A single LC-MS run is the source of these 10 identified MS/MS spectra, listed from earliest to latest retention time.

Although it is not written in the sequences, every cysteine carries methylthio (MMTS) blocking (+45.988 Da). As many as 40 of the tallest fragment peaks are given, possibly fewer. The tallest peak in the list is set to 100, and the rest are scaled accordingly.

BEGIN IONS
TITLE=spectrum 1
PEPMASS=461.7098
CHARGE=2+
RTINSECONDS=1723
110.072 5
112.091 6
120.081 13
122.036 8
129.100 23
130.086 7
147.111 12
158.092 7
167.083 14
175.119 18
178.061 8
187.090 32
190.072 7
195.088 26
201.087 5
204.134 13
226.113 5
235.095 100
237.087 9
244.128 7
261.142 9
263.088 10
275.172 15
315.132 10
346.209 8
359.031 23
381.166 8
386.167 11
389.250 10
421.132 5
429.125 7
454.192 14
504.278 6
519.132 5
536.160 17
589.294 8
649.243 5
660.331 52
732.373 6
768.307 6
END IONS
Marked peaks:
130.086 y1-NH3
147.111 y1
201.087 int(AE)
204.134 y2
235.095 a2
263.088 b2
275.172 y3
315.132 int(AEN)
346.209 y4
386.167 int(AENA)
589.294 y6
660.331 y7
Putative IDs: {"CIAENAAGK": "confident"}

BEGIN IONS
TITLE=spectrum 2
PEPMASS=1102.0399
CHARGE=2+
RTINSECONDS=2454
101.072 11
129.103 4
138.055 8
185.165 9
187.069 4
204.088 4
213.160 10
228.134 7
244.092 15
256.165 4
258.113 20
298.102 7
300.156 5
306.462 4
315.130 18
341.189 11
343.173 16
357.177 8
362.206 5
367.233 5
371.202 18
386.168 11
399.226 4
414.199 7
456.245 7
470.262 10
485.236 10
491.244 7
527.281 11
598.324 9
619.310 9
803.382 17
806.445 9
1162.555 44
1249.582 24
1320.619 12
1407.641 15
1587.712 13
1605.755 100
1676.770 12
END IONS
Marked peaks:
101.072 imm. Q
129.103 y1-H2O
185.165 a2
187.069 int(DA)
213.160 b2
228.134 int(VQ)
244.092 int(QD)
315.130 int(QDA)
357.177 int(APTS)
386.168 int(QDAA)
414.199 int(VQDA)
456.245 b4
527.281 b5
598.324 b6
803.382 y16++
1162.555 y11
1249.582 y12
1320.619 y13
1407.641 y14
1605.755 y16
1676.770 y17
Putative IDs: {"IVQDAAPTSASPESTQTETAAK": "fairly confident"}

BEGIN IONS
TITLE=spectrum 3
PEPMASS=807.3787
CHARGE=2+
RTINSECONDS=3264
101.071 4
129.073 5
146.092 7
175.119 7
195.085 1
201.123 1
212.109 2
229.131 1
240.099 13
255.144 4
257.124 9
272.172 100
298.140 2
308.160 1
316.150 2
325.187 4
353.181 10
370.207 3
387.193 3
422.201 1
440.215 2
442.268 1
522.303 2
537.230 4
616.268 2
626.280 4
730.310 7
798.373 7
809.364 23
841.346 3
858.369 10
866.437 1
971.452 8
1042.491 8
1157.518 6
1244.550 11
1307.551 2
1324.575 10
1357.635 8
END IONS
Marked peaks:
101.071 a1
175.119 y1
201.123 int(LS)
229.131 a2
240.099 b2-NH3
255.144 y2-NH3
257.124 b2
272.172 y2
298.140 int(LSD-H2O)
316.150 int(LSD)
353.181 b3-NH3
370.207 b3
440.215 b4-NH3
616.268 y5
626.280 b6-NH3
730.310 y6
798.373 precursor-H2O++
841.346 y7-NH3
858.369 y7
866.437 b8-H2O
971.452 y8
1042.491 y9
1157.518 y10
1244.550 y11
1324.575 b12-H2O
1357.635 y12
Putative IDs: {"QQLSDALQNNDDPR": "confident"}

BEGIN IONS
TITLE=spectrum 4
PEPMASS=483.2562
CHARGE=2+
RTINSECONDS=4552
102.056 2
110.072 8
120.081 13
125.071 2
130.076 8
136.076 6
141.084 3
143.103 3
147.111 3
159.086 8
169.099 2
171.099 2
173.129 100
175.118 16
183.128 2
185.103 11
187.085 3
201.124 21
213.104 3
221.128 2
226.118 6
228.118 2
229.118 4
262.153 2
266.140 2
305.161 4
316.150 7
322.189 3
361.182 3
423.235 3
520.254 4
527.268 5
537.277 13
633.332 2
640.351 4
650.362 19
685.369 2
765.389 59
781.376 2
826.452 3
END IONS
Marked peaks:
120.081 imm. F
173.129 a2
175.118 y1
201.124 b2
229.118 int(ID)
305.161 y2-NH3
316.150 b3
322.189 y2
423.235 y3
520.254 y4-NH3
537.277 y4
633.332 y5-NH3
650.362 y5
765.389 y6
Putative IDs: {"SIDINTFR": "confident"}

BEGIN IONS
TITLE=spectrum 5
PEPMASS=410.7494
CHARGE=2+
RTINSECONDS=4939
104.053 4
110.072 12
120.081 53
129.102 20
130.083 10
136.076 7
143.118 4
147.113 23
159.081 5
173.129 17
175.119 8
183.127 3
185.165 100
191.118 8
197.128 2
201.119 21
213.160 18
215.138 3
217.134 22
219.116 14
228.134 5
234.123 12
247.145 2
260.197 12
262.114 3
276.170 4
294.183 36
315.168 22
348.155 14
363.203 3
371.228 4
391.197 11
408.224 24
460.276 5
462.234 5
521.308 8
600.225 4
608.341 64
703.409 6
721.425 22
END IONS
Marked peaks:
120.081 imm. F
129.102 y1-H2O
147.113 y1
185.165 a2
213.160 b2
228.134 int(LN)
276.170 y2-H2O
294.183 y2
315.168 int(SLN)
391.197 y3-NH3
408.224 y3
462.234 int(SLNF)
521.308 y4
608.341 y5
703.409 y6-H2O
721.425 y6
Putative IDs: {"VLSLNFK": "confident"}

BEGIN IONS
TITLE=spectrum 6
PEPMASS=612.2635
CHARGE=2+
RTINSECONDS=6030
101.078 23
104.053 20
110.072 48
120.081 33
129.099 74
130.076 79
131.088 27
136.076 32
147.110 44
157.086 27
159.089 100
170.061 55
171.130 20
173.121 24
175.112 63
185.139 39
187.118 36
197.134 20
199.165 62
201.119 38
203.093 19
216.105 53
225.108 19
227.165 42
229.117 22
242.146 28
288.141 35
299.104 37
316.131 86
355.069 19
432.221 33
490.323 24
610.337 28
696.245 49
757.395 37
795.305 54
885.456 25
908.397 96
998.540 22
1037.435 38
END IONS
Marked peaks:
159.089 imm. W
316.131 b2
432.221 y3
696.245 y5
795.305 y6
908.397 y7
1037.435 y8
Putative IDs: {"WELVCDQER": "confident"}

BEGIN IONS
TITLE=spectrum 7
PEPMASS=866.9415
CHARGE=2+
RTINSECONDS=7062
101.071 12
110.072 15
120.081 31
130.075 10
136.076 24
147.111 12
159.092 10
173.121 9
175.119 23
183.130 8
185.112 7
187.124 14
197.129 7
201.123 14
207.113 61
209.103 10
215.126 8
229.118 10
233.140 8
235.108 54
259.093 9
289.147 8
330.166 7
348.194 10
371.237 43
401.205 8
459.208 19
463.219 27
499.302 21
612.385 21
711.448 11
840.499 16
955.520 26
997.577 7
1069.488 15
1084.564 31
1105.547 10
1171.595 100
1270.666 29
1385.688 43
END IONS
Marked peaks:
101.071 imm. Q
120.081 imm. F
175.119 y1
197.129 int(PV)
201.123 int(LD-CO)
207.113 a2
229.118 int(LD)
235.108 b2
348.194 b3
371.237 y3
463.219 b4
499.302 y4
612.385 y5
711.448 y6
840.499 y7
955.520 y8
1084.564 y9
1171.595 y10
1270.666 y11
1385.688 y12
Putative IDs: {"SFLDVSEDEVIQPVR": "confident"}

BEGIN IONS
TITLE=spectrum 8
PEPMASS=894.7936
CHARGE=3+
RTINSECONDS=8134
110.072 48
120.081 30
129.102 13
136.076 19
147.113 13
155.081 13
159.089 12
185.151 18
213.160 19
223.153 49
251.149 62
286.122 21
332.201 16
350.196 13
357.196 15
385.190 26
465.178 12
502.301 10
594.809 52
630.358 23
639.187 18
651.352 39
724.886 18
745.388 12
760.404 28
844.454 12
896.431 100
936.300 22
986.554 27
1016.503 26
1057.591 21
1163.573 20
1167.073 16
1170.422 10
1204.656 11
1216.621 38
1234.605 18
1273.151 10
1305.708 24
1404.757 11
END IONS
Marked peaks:
110.072 imm. H
120.081 imm. F
129.102 y1-H2O
147.113 y1
213.160 int(LV)
223.153 a2
251.149 b2
502.301 y5
594.809 b11++
630.358 y7
651.352 b12++
724.886 b13++
745.388 y8
760.404 b14++
844.454 y9
1016.503 y11
1163.573 y12
1167.073 y23++
1216.621 y24++
1234.605 y13
1273.151 y25++
Putative IDs: {"HLVGGERDPLNLFAFGDVDGAGINAK": "confident"}

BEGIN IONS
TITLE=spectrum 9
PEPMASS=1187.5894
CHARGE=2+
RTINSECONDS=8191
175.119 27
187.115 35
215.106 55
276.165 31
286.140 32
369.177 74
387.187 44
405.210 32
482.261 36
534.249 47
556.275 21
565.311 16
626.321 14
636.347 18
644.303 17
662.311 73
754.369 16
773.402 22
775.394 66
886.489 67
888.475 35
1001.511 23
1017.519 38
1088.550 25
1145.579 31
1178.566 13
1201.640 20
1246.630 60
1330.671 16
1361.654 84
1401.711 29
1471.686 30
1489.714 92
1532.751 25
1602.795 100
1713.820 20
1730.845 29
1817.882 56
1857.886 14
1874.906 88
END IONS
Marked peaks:
175.119 y1
276.165 y2
286.140 b3
369.177 b4-H2O
387.187 b4
405.210 y3
482.261 b5-H2O
534.249 y4
644.303 y5-H2O
662.311 y5
754.369 b8-H2O
775.394 y6
888.475 y7
1017.519 y8
1145.579 y9
1246.630 y10
1361.654 y11
1489.714 y12
1602.795 y13
1713.820 y14-NH3
1730.845 y14
1817.882 y15
1857.886 y16-NH3
1874.906 y16
Putative IDs: {"DVATLGSQLQDTQELLQEETR": "confident"}

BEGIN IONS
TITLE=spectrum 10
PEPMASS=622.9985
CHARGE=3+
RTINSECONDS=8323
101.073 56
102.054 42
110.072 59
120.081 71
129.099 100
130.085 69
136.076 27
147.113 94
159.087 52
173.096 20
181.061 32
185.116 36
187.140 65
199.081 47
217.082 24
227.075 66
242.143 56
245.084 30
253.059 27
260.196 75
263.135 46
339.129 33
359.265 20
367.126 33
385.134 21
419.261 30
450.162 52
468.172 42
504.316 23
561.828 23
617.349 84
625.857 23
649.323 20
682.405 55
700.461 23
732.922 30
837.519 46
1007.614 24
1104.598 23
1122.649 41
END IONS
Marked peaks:
102.054 a1
110.072 imm. H
130.085 y1-NH3
147.113 y1
217.082 a2
260.196 y2
359.265 y3
385.134 b4-H2O
419.261 y7++
504.316 y9++
561.828 y10++
617.349 y11-NH3++
625.857 y11++
682.405 y12++
700.461 y6
732.922 y13++
837.519 y7
1007.614 y9
1122.649 y10
Putative IDs: {"EDGTTLQDGIHDLLVLK": "confident"}

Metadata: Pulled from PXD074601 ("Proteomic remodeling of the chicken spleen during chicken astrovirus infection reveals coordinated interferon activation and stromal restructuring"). The biological source of the sample is Gallus gallus. The sample: strain: specific-pathogen-free White Leghorn; material: spleen; time: 4 days post-infection. The enzyme used for digestion was trypsin. MS/MS acquired on Q Exactive.